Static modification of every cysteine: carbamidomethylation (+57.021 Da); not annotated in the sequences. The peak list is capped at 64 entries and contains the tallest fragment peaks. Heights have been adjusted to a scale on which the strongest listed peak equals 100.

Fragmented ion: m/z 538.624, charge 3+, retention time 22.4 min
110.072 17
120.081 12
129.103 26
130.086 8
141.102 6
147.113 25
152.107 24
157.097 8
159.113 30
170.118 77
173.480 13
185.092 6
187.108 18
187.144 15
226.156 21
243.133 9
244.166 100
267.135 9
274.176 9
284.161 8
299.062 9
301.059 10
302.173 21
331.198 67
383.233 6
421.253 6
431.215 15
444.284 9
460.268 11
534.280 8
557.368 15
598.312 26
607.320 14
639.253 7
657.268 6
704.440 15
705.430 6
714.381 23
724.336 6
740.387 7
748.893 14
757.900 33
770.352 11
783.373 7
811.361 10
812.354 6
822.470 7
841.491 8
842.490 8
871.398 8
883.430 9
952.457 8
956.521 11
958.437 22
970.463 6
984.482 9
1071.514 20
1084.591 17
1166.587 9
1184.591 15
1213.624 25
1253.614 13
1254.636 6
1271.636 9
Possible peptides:
1. VSK[hydroxyisobutyryl]EQDHFLISPK 0.90
PTMs: hydroxyisobutyrylation on K3; Calculated mass: 1612.8461 Da; Share of listed intensity explained: 61%; Species: Mus musculus; Observed mass: 1612.850 Da; Residues whose order the peaks leave open: none
Fragment assignments: 110.072 [Imm-H]; 120.081 [Imm-F]; 129.103 [y1-H2O]; 130.086 [y1-NH3]; 147.113 [y1]; 157.097 [y3-H2O^2]; 159.113 [a2]; 185.092 [internal SP]; 187.108 [b2]; 226.156 [y2-H2O]; 244.166 [y2]; 274.176 [internal SK[hydroxyisobutyryl]-CO]; 284.161 [internal SK[hydroxyisobutyryl]-H2O]; 302.173 [internal SK[hydroxyisobutyryl]]; 331.198 [y3]; 383.233 [b3-H2O]; 421.253 [y7^2]; 431.215 [internal SK[hydroxyisobutyryl]E]; 444.284 [y4]; 534.280 [y9-NH3^2]; 557.368 [y5]; 598.312 [y10-H2O^2]; 607.320 [y10^2]; 704.440 [y6]; 714.381 [y11^2]; 748.893 [y12-H2O^2]; 757.900 [y12^2]; 841.491 [y7]; 956.521 [y8]; 1084.591 [y9]; 1213.624 [y10]

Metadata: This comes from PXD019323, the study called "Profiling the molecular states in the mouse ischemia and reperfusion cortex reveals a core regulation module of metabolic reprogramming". The material is from Mus musculus. Enzyme: trypsin. Note that the data were acquired on Q Exactive Plus with HCD fragmentation.